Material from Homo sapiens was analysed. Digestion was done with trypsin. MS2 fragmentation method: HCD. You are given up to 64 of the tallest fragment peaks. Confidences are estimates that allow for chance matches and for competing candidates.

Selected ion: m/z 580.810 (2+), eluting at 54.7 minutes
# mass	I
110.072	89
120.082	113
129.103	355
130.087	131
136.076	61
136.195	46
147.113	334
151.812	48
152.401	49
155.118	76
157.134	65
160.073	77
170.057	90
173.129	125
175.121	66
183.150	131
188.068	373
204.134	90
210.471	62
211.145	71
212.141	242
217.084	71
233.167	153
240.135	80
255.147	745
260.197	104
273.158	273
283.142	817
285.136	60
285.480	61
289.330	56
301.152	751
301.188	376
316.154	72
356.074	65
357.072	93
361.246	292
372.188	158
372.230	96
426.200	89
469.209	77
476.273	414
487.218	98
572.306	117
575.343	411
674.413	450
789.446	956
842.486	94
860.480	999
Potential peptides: {"[Carbamyl]-GSLADVVDTLK": "probable"}
Mods: carbamylation on the N-terminus
Molecular formula: C49H85N13O19
Explained intensity: 69%
Backbone bonds with an ion: 9 of 10
Stretches of unproven order: G1-S2
What each peak is:
- y(1)-H2O, 129.103
- y(1)-NH3, 130.087
- y(1), 147.113
- a(2), 160.073
- b(2)-H2O, 170.057
- b(2), 188.068
- internal-DT, 217.084
- y(2), 260.197
- a(3), 273.158
- b(3)-H2O, 283.142
- b(3), 301.152
- internal-VDT, 316.154
- y(3), 361.246
- b(4), 372.188
- b(5)-H2O, 469.209
- y(4), 476.273
- b(5), 487.218
- prec-NH3++, 572.306
- y(5), 575.343
- y(6), 674.413
- y(7), 789.446
- y(8), 860.480